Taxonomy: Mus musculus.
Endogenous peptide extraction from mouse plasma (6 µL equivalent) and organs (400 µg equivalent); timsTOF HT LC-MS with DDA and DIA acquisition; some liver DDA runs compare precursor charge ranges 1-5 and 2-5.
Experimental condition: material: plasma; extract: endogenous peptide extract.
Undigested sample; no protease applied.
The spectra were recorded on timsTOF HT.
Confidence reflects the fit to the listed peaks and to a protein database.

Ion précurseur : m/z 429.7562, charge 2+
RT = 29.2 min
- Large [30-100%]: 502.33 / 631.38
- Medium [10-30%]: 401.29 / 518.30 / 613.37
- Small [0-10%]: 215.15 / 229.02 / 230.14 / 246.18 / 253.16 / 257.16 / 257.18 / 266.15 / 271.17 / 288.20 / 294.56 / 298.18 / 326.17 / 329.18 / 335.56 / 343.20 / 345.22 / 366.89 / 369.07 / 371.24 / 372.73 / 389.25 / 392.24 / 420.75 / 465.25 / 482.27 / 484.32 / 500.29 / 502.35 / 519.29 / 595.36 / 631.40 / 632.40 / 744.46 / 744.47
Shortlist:
1. GGLETLRL 98%
Molecular formula: C37H67N11O12
Backbone bonds with an ion: 5 of 7
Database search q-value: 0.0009
Identified fragments:
m/z 288.20: y2
m/z 401.29: y3
m/z 502.33: y4
m/z 631.38: y5
m/z 744.46: y6
m/z 372.73: y6^2+
m/z 271.17: y2-17
m/z 484.32: y4-18
m/z 613.37: y5-18
m/z 392.24: y7-18^2+
m/z 420.75: precursor-18^2+